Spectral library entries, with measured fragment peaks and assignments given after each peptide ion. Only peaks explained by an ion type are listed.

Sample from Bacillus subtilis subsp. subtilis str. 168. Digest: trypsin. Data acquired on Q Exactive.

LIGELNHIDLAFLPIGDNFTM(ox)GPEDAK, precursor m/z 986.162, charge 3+
120.081 999 = Imm-F
129.102 98 = y1-H2O
130.087 75 = y1-NH3
147.113 136 = y1
157.133 72 = internal-LA-CO
183.150 566 = internal-LP-CO
185.128 110 = internal-LA
199.181 162 = a2
200.139 26 = y2-H2O
201.124 61 = y2-NH3
211.144 204 = internal-LP
218.150 215 = y2
219.113 27 = internal-AF
227.175 43 = b2
268.166 122 = internal-PIG
324.229 29 = internal-LPI
333.176 59 = y3
383.193 143 = internal-PIGD
497.232 26 = internal-PIGDN
559.268 55 = y5
595.337 26 = b11++
616.295 297 = y6
699.328 54 = y7-CH4SO
763.330 87 = y7
777.428 102 = b7
800.375 33 = y8-CH4SO
864.383 161 = y8
890.507 146 = b8
947.442 40 = y9-CH4SO
1005.534 203 = b9
1011.447 74 = y9
1118.623 147 = b10
1172.644 28 = b11-NH3
1189.661 746 = b11
1233.546 115 = y12-CH4SO
1240.532 45 = y11
1297.545 284 = y12
1336.730 696 = b12
1443.678 235 = y14-CH4SO
1449.810 293 = b13
1490.639 32 = y14-NH3
1507.672 861 = y14
Probability correct: 99%

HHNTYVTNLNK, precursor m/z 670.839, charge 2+
110.072 999 = Imm-H
129.103 837 = y1-H2O
130.087 203 = y1-NH3
136.076 127 = Imm-Y
147.113 375 = y1
216.098 89 = internal-NT
244.129 99 = y2-NH3
247.130 163 = a2
261.155 312 = y2
275.125 721 = b2
371.158 215 = b3-H2O
374.237 117 = y3
418.194 71 = b7-H2O++
488.283 88 = y4
589.328 77 = y5
752.342 172 = b6
967.434 84 = b8
1066.550 255 = y9
1203.615 275 = y10
Probability correct: 99%

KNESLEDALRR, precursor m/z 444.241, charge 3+
101.108 50 = a1
102.056 69 = Imm-E
112.087 117 = Imm-R-NH3
158.092 31 = y1-NH3
175.119 470 = y1
226.119 81 = b2-NH3
314.193 59 = y2-NH3
315.689 94 = y5++
331.125 31 = internal-NES
380.204 33 = y6++
427.276 34 = y3-NH3
436.749 54 = y7++
515.340 682 = y4
535.788 84 = y9-H2O++
593.295 106 = y10-NH3++
613.344 84 = y5-NH3
630.363 30 = y5
742.381 73 = y6-NH3
959.523 262 = y8
1088.569 294 = y9
1202.614 999 = y10
Probability correct: 99%

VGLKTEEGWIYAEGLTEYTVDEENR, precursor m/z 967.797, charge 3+
102.056 53 = Imm-E
129.102 305 = a2
136.076 999 = Imm-Y
159.092 489 = Imm-W
175.119 199 = y1
201.088 135 = internal-AE
207.112 115 = internal-YA-CO
231.097 158 = internal-TE
235.108 259 = internal-YA
244.109 64 = internal-GW
249.161 59 = internal-IY-CO
258.109 150 = internal-AEG
277.155 69 = internal-IY
289.162 250 = y2
357.190 52 = internal-GWI
418.206 169 = y3
421.171 47 = internal-YAEG
547.247 300 = y4
662.273 382 = y5
761.341 299 = y6
814.427 80 = b8
862.390 699 = y7
1000.510 370 = b9
1025.457 900 = y8
1113.598 533 = b10
1154.494 536 = y9
1255.547 884 = y10
1276.656 146 = b11
1425.646 328 = y12
Probability correct: 99%